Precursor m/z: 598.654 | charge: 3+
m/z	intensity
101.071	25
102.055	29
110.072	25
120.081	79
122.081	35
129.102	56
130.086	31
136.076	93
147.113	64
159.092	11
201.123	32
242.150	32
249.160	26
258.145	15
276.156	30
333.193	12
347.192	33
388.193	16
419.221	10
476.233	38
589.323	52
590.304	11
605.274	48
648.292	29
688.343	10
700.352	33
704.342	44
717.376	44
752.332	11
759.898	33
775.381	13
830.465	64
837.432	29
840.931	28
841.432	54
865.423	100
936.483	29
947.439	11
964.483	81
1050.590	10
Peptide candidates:
  IYERTMAVLQIEAEK [0.99]
Formula: C79H132N20O25S
Monoisotopic mass: 1792.9393 Da
Protein: NADH dehydrogenase [ubiquinone] 1 beta subcomplex subunit 5, mitochondrial (NDUFB5, O43674)
Location: 132-146
Marked peaks:
865.423 b7
136.076 immonium Y
964.483 b8
147.113 y1
830.465 y7
129.102 y1-H2O
841.432 y14^2 isotope
589.323 y5
717.376 y6
476.233 y4
759.898 b13^2
347.192 y3
700.352 y6-NH3
242.150 internal LQ
130.086 y1-NH3
276.156 y2
837.432 a7
102.055 immonium E
840.931 y14^2
249.160 a2
101.071 immonium Q
388.193 b3-H2O
258.145 y2-H2O

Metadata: Sample source (organism): Homo sapiens. The digest was prepared with trypsin. Dissociation method: HCD.